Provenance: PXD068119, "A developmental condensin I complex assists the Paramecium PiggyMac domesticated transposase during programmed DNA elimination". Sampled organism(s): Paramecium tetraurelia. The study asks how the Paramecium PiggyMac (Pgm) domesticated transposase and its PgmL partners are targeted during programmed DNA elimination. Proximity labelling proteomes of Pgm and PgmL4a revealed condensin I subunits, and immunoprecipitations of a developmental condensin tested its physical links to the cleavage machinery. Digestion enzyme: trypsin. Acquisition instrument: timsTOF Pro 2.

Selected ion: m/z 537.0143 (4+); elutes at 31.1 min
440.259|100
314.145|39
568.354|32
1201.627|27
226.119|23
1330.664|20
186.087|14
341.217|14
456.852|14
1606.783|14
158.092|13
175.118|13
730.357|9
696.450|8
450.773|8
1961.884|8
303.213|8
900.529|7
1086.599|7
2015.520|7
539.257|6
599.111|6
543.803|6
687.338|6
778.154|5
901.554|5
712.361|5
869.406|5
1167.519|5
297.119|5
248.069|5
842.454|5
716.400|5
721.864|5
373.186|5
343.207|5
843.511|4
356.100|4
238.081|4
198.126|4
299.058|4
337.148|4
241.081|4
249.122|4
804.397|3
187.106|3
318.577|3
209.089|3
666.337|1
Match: NAQPQFEEDADGFKKPPAR [0.99]
Calculated mass: 2144.0287 Da
Mass error: -0.3 ppm
Intensity explained: 71%
Peak annotations: a2 at 158.09; y1 at 175.12; b2 at 186.09; int(QP) at 226.12; b3-NH3 at 297.12; b3 at 314.15; y3 at 343.21; int(PQF) at 373.19; y4 at 440.26; y8++ at 450.77; b5 at 539.26; y10++ at 543.80; y5 at 568.35; y6 at 696.45; y13++ at 730.36; y7 at 843.51; y8 at 900.53; y10 at 1086.60; y11 at 1201.63; y12 at 1330.66; y14 at 1606.78